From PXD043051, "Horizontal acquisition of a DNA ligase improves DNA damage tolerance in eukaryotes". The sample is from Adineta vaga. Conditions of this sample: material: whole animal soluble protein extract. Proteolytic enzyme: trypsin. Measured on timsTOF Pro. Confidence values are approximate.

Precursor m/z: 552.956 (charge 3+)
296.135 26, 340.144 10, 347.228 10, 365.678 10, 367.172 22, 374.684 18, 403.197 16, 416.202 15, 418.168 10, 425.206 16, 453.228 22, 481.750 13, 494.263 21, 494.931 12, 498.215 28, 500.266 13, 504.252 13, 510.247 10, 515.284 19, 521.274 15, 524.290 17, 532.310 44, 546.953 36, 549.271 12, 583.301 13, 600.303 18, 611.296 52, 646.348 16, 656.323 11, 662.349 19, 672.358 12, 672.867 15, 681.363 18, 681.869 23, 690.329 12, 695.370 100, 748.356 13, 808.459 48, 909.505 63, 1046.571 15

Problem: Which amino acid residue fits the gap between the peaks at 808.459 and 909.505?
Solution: With a residue mass of 101.048, threonine (T) matches the gap of 101.046.

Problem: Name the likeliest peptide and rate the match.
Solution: {"TGHAMLHTLYGQSLK": 0.99}

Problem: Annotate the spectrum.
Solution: 347.228: y3, 532.310: y5, 695.370: y6, 808.459: y7, 909.505: y8, 1046.571: y9, 681.363: y12++, 500.266: y13+++, 296.135: b3, 367.172: b4, 498.215: b5, 611.296: b6, 748.356: b7, 374.684: b7++, 425.206: b8++, 481.750: b9++, 515.284: y5-NH3, 672.358: y12-H2O++, 365.678: b7-H2O++, 416.202: b8-H2O++, 690.329: b13-H2O++, 583.301: a6, 546.953: parent-H2O+++, 340.144: int HAM, 453.228: int HAML, 681.869: y12++ M+1